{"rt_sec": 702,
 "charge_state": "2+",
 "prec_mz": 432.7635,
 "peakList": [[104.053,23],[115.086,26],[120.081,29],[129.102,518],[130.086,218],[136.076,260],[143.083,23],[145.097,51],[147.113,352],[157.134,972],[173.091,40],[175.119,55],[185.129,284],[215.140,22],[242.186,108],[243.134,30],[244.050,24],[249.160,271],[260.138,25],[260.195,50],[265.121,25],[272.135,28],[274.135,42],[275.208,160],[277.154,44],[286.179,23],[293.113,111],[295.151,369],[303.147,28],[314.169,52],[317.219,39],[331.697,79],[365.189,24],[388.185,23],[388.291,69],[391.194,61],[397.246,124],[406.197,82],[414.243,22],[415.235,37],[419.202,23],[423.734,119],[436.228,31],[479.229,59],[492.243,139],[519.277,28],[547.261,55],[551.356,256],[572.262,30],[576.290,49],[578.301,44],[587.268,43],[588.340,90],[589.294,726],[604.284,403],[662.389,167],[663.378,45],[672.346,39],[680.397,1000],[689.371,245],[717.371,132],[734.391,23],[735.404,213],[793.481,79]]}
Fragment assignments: y1-H2O at 129.102 | y1-NH3 at 130.086 | Y immonium at 136.076 | y1 at 147.113 | a2 at 157.134 | b2 at 185.129 | internal IE-CO at 215.140 | internal IK at 242.186 | internal IE at 243.134 | internal YI-CO at 249.160 | internal EY-CO at 265.121 | y2 at 275.208 | internal YI at 277.154 | a3 at 286.179 | internal EY at 293.113 | b3 at 314.169 | y5-H2O^2+ at 331.697 | internal IEY-H2O at 388.185 | y3 at 388.291 | y6^2+ at 397.246 | internal IEY at 406.197 | internal IEYI at 519.277 | y4 at 551.356 | y5-H2O at 662.389 | y5-NH3 at 663.378 | y5 at 680.397 | y6 at 793.481
Likeliest peptide: AIEYIKK
Chance of being right: 0.85
Runners-up: ALEYIKK (0.15)
Modifications: none
Molecular formula: C41H69N9O11
Matched intensity: 61%
Measured neutral mass: 863.512 Da

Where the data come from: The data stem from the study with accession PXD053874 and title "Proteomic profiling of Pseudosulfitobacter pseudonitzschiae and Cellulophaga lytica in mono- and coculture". Species in the dataset: Cellulophaga lytica and Pseudosulfitobacter pseudonitzschiae. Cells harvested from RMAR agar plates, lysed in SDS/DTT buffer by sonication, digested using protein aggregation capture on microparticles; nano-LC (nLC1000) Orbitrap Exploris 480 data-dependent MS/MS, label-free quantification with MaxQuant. Protein digestion was performed with trypsin. Instrument = Orbitrap Exploris 480; fragmentation = HCD.